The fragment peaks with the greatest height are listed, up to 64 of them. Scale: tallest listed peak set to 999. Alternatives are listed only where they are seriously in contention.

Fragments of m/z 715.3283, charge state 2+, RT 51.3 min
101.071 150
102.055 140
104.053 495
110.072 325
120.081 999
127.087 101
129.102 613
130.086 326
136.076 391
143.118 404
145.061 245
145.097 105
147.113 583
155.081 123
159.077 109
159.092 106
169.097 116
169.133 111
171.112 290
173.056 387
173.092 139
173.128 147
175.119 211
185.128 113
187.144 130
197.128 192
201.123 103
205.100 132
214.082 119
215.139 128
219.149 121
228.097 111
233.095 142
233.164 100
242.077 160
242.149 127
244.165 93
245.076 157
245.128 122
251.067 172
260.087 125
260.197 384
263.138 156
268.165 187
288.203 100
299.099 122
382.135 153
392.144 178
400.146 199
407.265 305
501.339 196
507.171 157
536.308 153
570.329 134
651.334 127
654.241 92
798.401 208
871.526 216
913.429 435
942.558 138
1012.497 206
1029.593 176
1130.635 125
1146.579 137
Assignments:
imm. E 102.055
imm. F 120.081
y1-H2O 129.102
y1-NH3 130.086
a2 145.061
y1 147.113
b2 173.056
b3-H2O 242.077
b3 260.087
y2 260.197
b4-H2O 299.099
int. FDE 392.144
b5-H2O 400.146
y3 407.265
int. DFDE 507.171
y4 536.308
y5 651.334
y6 798.401
y7 913.429
y8 1012.497
Top hit: DGSGTVDFDEFIK
How sure: 99%
PTMs: none | Formula: C63H92N14O24 | Calculated monoisotopic mass: 1428.6409 Da | Matched intensity: 46% | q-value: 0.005 | Measured neutral mass: 1428.642 Da | Residues the ladder does not order: D1-G2, G4-T5

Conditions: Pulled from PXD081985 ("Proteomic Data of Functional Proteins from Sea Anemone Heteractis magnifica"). The sample: organism: Heteractis magnifica; material: tentacle tissue. The proteins were cleaved with trypsin. Measured on Q Exactive (HCD).